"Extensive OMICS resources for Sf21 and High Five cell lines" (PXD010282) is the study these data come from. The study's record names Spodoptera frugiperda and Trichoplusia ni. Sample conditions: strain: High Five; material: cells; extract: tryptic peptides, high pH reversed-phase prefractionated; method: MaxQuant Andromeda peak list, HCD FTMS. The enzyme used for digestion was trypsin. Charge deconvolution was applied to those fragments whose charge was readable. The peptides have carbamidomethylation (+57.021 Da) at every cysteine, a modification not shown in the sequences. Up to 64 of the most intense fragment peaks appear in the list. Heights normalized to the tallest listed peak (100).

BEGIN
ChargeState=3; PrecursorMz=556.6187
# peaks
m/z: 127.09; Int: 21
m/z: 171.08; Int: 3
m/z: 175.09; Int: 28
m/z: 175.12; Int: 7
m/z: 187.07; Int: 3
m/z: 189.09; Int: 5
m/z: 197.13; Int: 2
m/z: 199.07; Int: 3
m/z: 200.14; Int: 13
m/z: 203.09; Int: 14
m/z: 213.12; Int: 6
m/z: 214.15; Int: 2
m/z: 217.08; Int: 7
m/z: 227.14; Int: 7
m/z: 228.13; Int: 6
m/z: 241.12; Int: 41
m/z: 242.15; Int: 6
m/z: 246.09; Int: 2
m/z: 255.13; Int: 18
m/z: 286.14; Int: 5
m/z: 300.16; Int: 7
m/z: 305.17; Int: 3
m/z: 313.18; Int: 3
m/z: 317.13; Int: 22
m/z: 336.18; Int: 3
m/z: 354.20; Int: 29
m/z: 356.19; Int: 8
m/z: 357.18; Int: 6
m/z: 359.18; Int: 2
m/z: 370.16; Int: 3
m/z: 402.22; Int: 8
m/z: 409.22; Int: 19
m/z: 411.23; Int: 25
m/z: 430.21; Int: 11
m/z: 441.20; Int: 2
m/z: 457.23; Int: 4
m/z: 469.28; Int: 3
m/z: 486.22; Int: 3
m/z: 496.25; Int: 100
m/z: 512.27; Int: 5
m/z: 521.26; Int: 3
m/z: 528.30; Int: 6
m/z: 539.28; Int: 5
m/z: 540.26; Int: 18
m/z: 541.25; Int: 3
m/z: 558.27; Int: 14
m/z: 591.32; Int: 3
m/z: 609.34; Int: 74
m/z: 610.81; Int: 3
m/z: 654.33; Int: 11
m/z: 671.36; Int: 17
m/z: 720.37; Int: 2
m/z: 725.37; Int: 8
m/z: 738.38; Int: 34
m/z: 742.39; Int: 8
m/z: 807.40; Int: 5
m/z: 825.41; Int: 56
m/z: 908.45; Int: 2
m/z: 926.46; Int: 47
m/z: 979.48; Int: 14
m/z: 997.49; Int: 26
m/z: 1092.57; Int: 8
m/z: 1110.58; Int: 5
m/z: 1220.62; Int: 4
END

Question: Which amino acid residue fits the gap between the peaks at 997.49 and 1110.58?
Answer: The separation is 113.09, consistent with leucine or isoleucine (L/I) at residue mass 113.08.

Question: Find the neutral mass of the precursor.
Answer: 1666.834 Da. Working: subtract the proton mass 1.00728 from the m/z, then multiply by 3.

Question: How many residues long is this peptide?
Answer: 15 amino acid residues.

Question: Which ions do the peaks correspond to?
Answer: y4 = 496.25 | y5 = 609.34 | y7 = 825.41 | y8 = 926.46 | y6 = 738.38 | a2 = 175.09 | y9 = 997.49 | b3 = 317.13 | y3 = 409.22 | b5-H2O = 540.26 | b6 = 671.36 | y9-H2O = 979.48 | b2 = 203.09 | b5 = 558.27 | internal NI-CO = 200.14 | b6-NH3 = 654.33 | b4 = 430.21 | internal NIQ = 356.19 | y10-H2O = 1092.57 | a4 = 402.22 | b7 = 742.39 | b7-NH3 = 725.37 | y1 = 175.12 | internal SE = 217.08 | internal IQ = 242.15 | internal NI = 228.13 | internal TS = 189.09 | y10 = 1110.58 | y7-H2O = 807.40 | internal SE-H2O = 199.07 | internal NIQL = 469.28 | y11-H2O++ = 610.81 | internal TS-H2O = 171.08 | y5-H2O = 591.32 | internal QLA = 313.18 | b5-NH3 = 541.25 | internal IQ-CO = 214.15 | y6-H2O = 720.37 | internal MNI = 359.18 | internal MN = 246.09 | y8-H2O = 908.45

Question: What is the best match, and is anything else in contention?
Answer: AMNIQLATSEISSFR
Match probability: 99%

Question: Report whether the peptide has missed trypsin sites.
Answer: No missed cleavages.

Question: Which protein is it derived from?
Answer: THO complex subunit 4 isoform X1 (LOC113499040, A0A7E5W3G4, Trichoplusia ni), residues 179 to 193.